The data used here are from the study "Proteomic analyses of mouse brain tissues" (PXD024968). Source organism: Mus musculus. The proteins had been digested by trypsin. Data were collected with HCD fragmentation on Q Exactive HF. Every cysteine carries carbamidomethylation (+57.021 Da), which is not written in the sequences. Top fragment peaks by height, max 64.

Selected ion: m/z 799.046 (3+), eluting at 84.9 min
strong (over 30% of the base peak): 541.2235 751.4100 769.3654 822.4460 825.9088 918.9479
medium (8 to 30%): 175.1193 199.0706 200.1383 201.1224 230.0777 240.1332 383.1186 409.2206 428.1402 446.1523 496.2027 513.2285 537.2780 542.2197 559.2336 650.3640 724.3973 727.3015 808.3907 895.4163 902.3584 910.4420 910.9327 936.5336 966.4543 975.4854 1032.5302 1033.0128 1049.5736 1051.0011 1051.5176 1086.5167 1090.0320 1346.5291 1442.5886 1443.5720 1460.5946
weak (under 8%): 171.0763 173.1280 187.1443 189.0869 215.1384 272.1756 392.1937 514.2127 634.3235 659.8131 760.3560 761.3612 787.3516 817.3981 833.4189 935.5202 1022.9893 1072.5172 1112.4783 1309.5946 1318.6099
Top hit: ESDNIWISYSENIATLQFSR with a sodium ion in place of a proton (+21.982 Da) (unlocalised) (prob. 0.90)
Protein: Titin (Ttn, A2ASS6) | Protein positions: 8423-8442 | Protein's organism: Mus musculus | Precursor neutral mass: 2394.116 Da
Matched peaks: int. IS-CO (173.13), y1+ (175.12), int. TL-CO (187.14), a2+ (189.09), b2-H2O+ (199.07), int. IS (201.12), int. TL (215.14), int. DN (230.08), y3-NH3+ (392.19), y3+ (409.22), b4-H2O+ (428.14), b4+ (446.15), y4+ (537.28), b5-H2O+ (541.22), b5+ (559.23), y5+ (650.36), b6-H2O+ (727.30), y6+ (751.41), y13-H2O++ (760.36), y13++ (769.37), y14-NH3++ (817.40), y7+ (822.45), y14++ (825.91), y15-NH3++ (910.44), y15++ (918.95), y8+ (935.52), y16++ (975.49), y9+ (1049.57), y18++ (1090.03), b12-H2O+ (1442.59), b12-NH3+ (1443.57), b12+ (1460.59)